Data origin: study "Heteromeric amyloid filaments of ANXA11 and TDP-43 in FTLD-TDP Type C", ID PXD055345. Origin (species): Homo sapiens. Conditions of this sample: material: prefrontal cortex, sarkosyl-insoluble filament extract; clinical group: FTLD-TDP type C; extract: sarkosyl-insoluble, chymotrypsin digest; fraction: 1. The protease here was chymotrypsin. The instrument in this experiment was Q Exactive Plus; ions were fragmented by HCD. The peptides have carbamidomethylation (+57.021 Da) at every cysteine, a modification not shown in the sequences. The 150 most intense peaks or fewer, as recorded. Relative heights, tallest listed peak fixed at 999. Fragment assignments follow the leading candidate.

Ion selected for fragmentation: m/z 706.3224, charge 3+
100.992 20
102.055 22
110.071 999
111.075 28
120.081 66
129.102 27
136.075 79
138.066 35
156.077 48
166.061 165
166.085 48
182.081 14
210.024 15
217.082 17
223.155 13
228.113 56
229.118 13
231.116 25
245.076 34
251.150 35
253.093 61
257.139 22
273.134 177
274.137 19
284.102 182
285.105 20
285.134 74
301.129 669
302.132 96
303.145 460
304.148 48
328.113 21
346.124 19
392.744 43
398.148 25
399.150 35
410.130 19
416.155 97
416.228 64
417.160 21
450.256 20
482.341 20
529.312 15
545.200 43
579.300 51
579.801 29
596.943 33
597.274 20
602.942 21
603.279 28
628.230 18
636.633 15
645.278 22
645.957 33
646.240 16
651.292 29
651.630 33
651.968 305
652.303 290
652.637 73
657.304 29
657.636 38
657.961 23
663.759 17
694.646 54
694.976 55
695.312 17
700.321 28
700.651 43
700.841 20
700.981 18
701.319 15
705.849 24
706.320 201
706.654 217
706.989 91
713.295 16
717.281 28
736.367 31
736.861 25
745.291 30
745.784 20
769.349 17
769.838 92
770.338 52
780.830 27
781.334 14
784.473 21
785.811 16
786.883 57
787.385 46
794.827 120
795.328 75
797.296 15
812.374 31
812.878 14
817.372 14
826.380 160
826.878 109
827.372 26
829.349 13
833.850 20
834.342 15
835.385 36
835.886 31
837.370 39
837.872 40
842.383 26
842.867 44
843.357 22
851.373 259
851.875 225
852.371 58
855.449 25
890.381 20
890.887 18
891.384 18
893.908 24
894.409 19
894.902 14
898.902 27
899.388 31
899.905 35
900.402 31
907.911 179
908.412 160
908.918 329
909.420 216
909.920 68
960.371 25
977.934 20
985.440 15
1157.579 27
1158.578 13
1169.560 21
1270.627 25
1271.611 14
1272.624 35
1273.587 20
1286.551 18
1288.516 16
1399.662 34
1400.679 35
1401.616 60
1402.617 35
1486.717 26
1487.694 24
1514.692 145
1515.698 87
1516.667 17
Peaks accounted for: {"166.085": "y1", "303.145": "y2", "416.228": "y3", "529.312": "y4", "784.473": "y6", "392.744": "y6 2+", "450.256": "y7 2+", "579.300": "y9 2+", "1272.624": "y10", "1400.679": "y11", "700.841": "y11 2+", "736.367": "y12 2+", "786.883": "y13 2+", "908.918": "y15 2+", "651.968": "y16 3+", "301.129": "b2", "416.155": "b3", "545.200": "b4", "646.240": "b5", "717.281": "b6", "960.371": "b8", "745.291": "b12 2+", "794.827": "b13 2+", "851.373": "b14 2+", "907.911": "b15 2+", "285.134": "y2-H2O", "899.905": "y15-H2O 2+", "398.148": "b3-H2O", "628.230": "b5-H2O", "898.902": "b15-H2O 2+", "899.388": "b15-NH3 2+", "273.134": "a2", "700.321": "parent-H2O 3+", "700.651": "parent-NH3 3+", "706.320": "parent 3+", "217.082": "internal DE-CO", "223.155": "internal IH-CO", "245.076": "internal DE", "251.150": "internal IH", "253.093": "internal HD", "302.132": "internal ETA", "328.113": "internal DET-H2O", "346.124": "internal DET", "417.160": "internal DETA", "482.341": "internal RVLI", "102.055": "imm E", "110.071": "imm H", "120.081": "imm F", "136.075": "imm Y", "111.075": "imm H isotope", "274.137": "a2 isotope", "304.148": "y2 isotope", "579.801": "y9 2+ isotope", "652.303": "y16 3+ isotope", "652.637": "y16 3+ 2nd isotope", "700.981": "parent-NH3 3+ isotope", "701.319": "parent-NH3 3+ 2nd isotope", "706.654": "parent 3+ isotope", "706.989": "parent 3+ 2nd isotope", "787.385": "y13 2+ isotope", "795.328": "b13 2+ isotope", "851.875": "b14 2+ isotope", "852.371": "b14 2+ 2nd isotope", "900.402": "y15-H2O 2+ isotope", "908.412": "b15 2+ isotope", "909.420": "y15 2+ isotope", "909.920": "y15 2+ 2nd isotope"}
Best hit: YHDETAQDEEDRVLIHF
Probability correct: 99%
Modifications: none; Chemical formula: C92H133N25O33; Monoisotopic mass: 2115.9498 Da; Cleavages seen: 15 of 16; From protein: Pleckstrin homology domain-containing family B member 1 (PLEKHB1, Q9UF11); Position in protein: 54-70